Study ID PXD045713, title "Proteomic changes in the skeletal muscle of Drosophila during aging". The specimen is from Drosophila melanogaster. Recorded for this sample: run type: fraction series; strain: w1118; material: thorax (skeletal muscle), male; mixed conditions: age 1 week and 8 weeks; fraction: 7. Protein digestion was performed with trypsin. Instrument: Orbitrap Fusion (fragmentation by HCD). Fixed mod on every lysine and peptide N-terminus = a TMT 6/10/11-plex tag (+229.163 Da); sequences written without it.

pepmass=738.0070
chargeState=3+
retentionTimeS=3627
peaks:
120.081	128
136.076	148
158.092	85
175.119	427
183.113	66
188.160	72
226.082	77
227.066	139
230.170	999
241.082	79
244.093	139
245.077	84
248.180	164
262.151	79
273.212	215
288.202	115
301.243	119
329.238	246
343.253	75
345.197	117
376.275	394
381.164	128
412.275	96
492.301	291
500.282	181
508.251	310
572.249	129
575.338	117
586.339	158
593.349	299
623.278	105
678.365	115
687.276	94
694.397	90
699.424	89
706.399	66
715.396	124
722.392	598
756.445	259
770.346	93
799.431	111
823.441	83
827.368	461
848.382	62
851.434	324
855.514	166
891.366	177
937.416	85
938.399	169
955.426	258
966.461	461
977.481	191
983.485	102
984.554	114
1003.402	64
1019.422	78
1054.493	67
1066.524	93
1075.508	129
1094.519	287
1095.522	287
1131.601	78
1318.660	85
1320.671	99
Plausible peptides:
  VYTEEDQVQGFDYM(+15.99)SR, probability 99%
PTMs: oxidation on M14; Formula: C93[13C]4H143N22[15N]O34S; Theoretical neutral mass: 2210.9993 Da; Intensity explained: 61%; Backbone bonds with an ion: 13 of 15; Measured neutral mass: 2210.999 Da
Fragment annotation: 175.119 [y1], 262.151 [y2], 572.249 [y4], 687.276 [y5], 891.366 [y7], 1019.422 [y8], 329.238 [b1], 492.301 [b2], 593.349 [b3], 722.392 [b4], 851.434 [b5], 966.461 [b6], 1094.519 [b7], 158.092 [y1-NH3], 508.251 [y4-CH4SO], 623.278 [y5-CH4SO], 770.346 [y6-CH4SO], 827.368 [y7-CH4SO], 955.426 [y8-CH4SO], 1054.493 [y9-CH4SO], 575.338 [b3-H2O], 301.243 [a1], 694.397 [a4], 823.441 [a5], 1066.524 [a7], 120.081 [immonium F], 136.076 [immonium Y], 230.170 [intact tag], 1095.522 [b7 isotope]